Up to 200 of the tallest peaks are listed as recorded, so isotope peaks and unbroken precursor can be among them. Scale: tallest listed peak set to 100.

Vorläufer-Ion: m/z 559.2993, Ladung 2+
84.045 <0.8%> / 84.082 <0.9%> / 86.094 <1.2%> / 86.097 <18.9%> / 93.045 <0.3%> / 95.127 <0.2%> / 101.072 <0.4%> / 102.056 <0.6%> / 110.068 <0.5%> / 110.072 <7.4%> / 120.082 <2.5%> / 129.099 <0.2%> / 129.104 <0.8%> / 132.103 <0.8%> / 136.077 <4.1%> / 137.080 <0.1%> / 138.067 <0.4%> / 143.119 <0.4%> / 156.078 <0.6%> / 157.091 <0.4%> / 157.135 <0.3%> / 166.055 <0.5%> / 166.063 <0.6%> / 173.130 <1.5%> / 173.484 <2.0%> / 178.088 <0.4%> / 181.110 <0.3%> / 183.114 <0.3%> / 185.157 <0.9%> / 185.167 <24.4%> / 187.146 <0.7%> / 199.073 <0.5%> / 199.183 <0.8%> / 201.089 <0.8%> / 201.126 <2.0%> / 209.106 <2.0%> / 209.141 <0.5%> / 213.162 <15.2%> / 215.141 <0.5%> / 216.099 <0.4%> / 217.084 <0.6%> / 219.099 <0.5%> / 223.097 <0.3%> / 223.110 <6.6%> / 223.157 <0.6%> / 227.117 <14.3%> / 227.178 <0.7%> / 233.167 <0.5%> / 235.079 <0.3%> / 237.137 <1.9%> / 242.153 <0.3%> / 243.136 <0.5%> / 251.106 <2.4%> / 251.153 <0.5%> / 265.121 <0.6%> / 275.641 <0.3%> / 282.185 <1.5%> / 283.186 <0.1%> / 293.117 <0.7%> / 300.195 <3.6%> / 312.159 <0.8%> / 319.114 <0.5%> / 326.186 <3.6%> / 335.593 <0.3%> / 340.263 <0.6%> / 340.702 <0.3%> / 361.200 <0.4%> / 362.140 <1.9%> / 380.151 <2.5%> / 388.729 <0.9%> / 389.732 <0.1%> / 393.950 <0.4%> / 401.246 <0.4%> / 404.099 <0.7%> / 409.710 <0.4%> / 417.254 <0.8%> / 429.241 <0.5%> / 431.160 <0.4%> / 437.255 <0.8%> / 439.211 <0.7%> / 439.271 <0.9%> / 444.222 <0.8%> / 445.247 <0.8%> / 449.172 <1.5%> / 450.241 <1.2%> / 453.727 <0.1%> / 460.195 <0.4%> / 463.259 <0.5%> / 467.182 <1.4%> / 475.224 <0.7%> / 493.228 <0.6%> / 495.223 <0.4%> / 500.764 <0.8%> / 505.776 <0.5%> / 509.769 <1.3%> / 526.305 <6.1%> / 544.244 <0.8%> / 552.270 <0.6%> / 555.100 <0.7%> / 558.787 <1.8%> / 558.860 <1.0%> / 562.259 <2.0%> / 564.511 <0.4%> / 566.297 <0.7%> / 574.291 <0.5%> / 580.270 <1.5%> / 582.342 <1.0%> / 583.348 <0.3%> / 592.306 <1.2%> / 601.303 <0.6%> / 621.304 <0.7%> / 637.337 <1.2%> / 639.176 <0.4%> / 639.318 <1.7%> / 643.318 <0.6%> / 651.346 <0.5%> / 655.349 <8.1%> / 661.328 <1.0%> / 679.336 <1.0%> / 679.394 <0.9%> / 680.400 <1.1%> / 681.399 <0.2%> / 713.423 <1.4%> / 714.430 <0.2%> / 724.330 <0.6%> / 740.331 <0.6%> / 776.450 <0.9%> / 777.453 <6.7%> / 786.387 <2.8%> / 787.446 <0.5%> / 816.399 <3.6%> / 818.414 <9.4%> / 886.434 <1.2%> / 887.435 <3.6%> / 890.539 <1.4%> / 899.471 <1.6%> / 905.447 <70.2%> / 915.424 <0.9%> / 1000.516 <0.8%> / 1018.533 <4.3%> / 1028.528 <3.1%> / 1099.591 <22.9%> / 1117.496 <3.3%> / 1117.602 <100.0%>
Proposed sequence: VLSYESLVHA
ID confidence: 99%
Modified residues: none | Chemical formula: C51H80N12O16 | Calculated monoisotopic mass: 1116.5815 Da | Error: +2.3 ppm | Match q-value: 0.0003 | Neutral mass: 1116.584 Da | Order not fixed by the main ion series: H9-A10
Assigned peaks: {"84.05": "imm E-H2O", "86.10": "imm L/I", "102.06": "imm E", "110.07": "imm H", "136.08": "imm Y", "137.08": "imm Y M+1", "173.13": "internal LS-CO", "183.11": "internal LS-H2O", "185.17": "a(2)", "199.07": "internal ES-H2O", "201.13": "internal LS", "209.11": "y(2)-H2O", "209.14": "internal VH-CO", "213.16": "b(2)", "217.08": "internal ES", "223.11": "internal SY-CO", "227.12": "y(2)", "237.14": "internal VH", "251.11": "internal SY", "265.12": "internal YE-CO", "282.19": "b(3)-H2O", "283.19": "b(3)-H2O M+1", "293.12": "internal YE", "300.20": "b(3)", "326.19": "y(3)", "362.14": "internal SYE-H2O", "380.15": "internal SYE", "409.71": "y(7)(2+)", "429.24": "internal ESLV", "437.26": "internal SLVH", "439.27": "y(4)", "444.22": "y(8)-H2O(2+)", "445.25": "b(4)-H2O", "463.26": "b(4)", "467.18": "internal SYES", "500.76": "y(9)-H2O(2+)", "505.78": "b(9)-H2O(2+)", "509.77": "y(9)(2+)", "526.31": "y(5)", "574.29": "b(5)-H2O", "592.31": "b(5)", "637.34": "y(6)-H2O", "651.35": "a(6)", "655.35": "y(6)", "661.33": "b(6)-H2O", "679.34": "b(6)", "818.41": "y(7)", "887.44": "y(8)-H2O", "905.45": "y(8)", "1000.52": "y(9)-H2O", "1018.53": "y(9)", "1117.60": "precursor"}

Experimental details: Source species: Homo sapiens. Recorded for this sample: run type: fraction series; strain: SK-N-MC expressing HLA-A*02:01; material: cells; health: Ewing sarcoma; treatment: untreated; extract: HLA class I peptides (bb7.2 immunoprecipitation); fraction: 3. Measurement was carried out with no protease digestion. The experiment used Orbitrap Fusion as its mass spectrometer.